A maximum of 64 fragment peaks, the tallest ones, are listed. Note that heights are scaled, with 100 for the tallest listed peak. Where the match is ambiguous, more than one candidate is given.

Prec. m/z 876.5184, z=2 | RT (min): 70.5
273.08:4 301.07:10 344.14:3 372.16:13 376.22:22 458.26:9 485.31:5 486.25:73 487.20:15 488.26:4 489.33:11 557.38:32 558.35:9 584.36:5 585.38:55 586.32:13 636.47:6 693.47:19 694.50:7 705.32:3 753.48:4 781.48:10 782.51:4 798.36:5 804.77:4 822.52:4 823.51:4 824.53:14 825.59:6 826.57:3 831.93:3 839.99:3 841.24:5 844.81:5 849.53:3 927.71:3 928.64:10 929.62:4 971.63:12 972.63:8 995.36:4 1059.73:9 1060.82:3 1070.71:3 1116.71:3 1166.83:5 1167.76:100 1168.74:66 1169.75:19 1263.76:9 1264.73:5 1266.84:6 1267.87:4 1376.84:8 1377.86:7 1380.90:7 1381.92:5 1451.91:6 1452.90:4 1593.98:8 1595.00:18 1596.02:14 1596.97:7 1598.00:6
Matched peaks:
  1167.76 y8
  486.25 b3
  1168.74 y8 isotope
  585.38 b4
  557.38 a4
  376.22 y1
  693.47 y4
  487.20 b3 isotope
  824.53 y5
  586.32 b4 isotope
  372.16 b2
  971.63 y6
  489.33 y2
  928.64 b7
  781.48 b6
  301.07 b1
  1263.76 b10
  458.26 a3
  1059.73 b8
  1376.84 b11
  972.63 y6 isotope
  694.50 y4 isotope
  1380.90 y10
  1377.86 b11 isotope
  1451.91 y11
  636.47 y3
  825.59 y5 isotope
  1266.84 y9
  1381.92 y10 isotope
  584.36 y8^2
  1264.73 b10 isotope
  1452.90 y11 isotope
  782.51 b6 isotope
  1267.87 y9 isotope
  929.62 b7 isotope
  753.48 a6
  344.14 a2
  1060.82 b8 isotope
  1070.71 y7
  1116.71 b9
Rank 1: [+229.1629]-AANVPVFMGFIK[+229.1629] (very strong)
Mods: a TMT 6/10/11-plex tag on the N-terminus and a TMT 6/10/11-plex tag on K12
Chemical formula: C78[13C]8H136N16[15N]2O18S
Monoisotopic mass: 1751.0210 Da
Mass error: +0.7 ppm
Matched intensity: 80%
Backbone bonds with an ion: 11 of 11
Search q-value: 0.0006
Neutral mass: 1751.022 Da

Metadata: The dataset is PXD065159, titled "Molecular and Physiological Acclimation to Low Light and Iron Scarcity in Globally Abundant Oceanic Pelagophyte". Sample: Pelagomonas calceolata. Experimental condition: strain: CCMP1756; material: cells; medium: Aquil synthetic seawater; mixed conditions: iron replete, deplete and resupply at high and low light, day and night, plus pooled reference; fraction: 4. The proteins underwent trypsin digestion. How were the spectra acquired? On LTQ Orbitrap Velos, using CID. Fragment m/z values are accurate only to about 0.5.